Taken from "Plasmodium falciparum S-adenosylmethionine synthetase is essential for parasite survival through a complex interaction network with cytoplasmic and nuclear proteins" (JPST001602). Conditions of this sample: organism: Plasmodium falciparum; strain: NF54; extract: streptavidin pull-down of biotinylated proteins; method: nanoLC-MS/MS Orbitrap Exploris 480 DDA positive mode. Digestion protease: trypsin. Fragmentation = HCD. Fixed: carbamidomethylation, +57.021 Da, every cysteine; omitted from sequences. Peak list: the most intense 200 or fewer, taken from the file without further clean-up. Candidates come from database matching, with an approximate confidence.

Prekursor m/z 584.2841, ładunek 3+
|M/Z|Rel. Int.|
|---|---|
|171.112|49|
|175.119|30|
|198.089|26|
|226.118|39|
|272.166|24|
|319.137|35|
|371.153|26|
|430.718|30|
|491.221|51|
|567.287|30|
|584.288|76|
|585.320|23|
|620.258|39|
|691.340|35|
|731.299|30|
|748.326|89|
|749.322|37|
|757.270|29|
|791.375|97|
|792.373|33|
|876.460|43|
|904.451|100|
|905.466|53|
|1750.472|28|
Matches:
* YRELDNLVQEGN[Deamidated]GSR - 80%
* none of these - 20%
Fragment assignments: y1 at 175.119 | y5 at 491.221 | y6 at 620.258 | y7 at 748.326 | b6 at 791.375 | b7 at 904.451 | y7-NH3 at 731.299 | a7 at 876.460 | precursor 3+ at 584.288 | b6 M+1 at 792.373